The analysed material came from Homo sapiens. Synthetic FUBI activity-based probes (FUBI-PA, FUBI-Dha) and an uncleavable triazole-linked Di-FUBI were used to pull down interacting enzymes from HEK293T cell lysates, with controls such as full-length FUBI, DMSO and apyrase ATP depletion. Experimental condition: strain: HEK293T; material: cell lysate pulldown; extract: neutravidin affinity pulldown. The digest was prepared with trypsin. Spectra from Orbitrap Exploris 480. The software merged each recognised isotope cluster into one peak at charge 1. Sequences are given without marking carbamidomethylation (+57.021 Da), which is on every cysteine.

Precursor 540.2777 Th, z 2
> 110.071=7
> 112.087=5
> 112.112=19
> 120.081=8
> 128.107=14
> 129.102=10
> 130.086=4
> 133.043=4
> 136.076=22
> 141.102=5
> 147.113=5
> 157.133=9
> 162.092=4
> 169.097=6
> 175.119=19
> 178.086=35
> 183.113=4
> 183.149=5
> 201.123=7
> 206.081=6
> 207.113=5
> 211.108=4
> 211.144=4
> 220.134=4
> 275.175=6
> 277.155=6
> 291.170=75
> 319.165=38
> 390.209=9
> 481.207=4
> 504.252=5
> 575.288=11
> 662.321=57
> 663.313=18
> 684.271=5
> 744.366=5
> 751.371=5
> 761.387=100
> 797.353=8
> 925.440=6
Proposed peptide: [+42.0106]-IYVSANSGAR
Conf.: medium, 70%
Next best: none found
Observed mass: 1078.541 Da
Fragment matches: y1 175.119, y4 390.209, y5 504.252, y6 575.288, y7 662.321, y8 761.387, b2 319.165, y8-NH3 744.366, a1 128.107, a2 291.170, R-NH3 immonium 112.087, Y immonium 136.076